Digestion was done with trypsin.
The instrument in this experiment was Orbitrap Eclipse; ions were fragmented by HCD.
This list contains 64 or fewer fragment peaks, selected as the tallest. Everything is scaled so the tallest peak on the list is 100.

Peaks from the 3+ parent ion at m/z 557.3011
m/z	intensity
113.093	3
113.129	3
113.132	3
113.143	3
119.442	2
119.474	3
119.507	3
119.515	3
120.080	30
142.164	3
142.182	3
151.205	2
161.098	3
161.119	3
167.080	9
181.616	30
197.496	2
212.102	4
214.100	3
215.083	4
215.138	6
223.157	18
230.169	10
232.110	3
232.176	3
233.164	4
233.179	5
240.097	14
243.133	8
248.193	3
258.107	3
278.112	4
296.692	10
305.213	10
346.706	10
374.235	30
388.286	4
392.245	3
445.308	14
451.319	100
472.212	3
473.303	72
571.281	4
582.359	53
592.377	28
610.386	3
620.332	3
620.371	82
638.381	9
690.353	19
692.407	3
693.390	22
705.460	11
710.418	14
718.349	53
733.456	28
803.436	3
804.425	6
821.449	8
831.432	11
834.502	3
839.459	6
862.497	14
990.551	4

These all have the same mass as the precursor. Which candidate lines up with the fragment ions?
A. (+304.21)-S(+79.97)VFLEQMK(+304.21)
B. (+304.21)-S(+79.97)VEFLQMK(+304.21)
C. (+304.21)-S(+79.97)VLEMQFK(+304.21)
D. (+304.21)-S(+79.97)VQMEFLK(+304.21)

Answer: A

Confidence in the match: 99%
Fragment annotation:
- imm. F, 120.080
- internal LE-CO, 215.138
- internal EQ-H2O, 240.097
- internal LE, 243.133
- internal EQ, 258.107
- intact tag, 305.213
- y1, 451.319
- b1, 472.212
- b2-H3PO4, 473.303
- b2, 571.281
- y2, 582.359
- b3-H3PO4, 620.371
- a3, 690.353
- y3-H2O, 692.407
- y3-NH3, 693.390
- y3, 710.418
- b3, 718.349
- b4-H3PO4, 733.456
- a4, 803.436
- y4-H2O, 821.449
- b4, 831.432
- y4, 839.459
- b5-H3PO4, 862.497
- b6-H3PO4, 990.551